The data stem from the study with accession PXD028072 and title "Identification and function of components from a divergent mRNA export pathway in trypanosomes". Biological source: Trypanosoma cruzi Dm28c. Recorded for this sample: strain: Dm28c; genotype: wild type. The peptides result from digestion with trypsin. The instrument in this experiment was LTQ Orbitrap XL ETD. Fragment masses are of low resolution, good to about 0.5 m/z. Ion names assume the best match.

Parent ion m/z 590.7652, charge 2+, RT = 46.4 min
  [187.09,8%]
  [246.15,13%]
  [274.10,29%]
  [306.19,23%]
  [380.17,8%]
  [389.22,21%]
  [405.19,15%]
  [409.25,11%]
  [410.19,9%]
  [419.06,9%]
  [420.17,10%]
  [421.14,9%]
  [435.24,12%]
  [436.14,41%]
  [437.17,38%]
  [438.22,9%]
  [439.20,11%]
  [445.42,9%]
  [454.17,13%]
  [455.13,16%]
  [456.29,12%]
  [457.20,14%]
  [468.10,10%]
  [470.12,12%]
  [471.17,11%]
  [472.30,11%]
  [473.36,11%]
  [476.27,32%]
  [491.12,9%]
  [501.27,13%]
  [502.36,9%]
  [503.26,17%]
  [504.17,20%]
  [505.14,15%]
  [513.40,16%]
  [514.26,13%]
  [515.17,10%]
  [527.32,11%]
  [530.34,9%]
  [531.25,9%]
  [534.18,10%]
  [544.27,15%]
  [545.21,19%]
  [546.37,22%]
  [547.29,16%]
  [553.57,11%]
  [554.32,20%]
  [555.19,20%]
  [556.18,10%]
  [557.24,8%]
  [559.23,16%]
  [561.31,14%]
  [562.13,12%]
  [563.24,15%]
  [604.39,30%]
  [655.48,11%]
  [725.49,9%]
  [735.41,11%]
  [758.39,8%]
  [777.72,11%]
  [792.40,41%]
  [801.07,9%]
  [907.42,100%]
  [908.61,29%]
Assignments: 306.19 -> y2 +MR | 405.19 -> y3 +V | 476.27 -> y4 +A | 604.39 -> y5 +Q | 735.41 -> y6 +M | 792.40 -> y7 +G | 907.42 -> y8 +D | 454.17 -> y8^2 | 274.10 -> b2 +SW | 389.22 -> b3 +D | 559.23 -> b5-18 | 246.15 -> a2 | 908.61 -> y8 13C
Top candidate: SWDGMQAVMR
Estimated confidence: confident, 99%
Mods: none | Monoisotopic mass: 1179.5165 Da | Precursor error: -0.6 ppm | Bond coverage: 7 of 9 | Measured neutral mass: 1179.516 Da | Residues the ladder does not order: S1-W2, M9-R10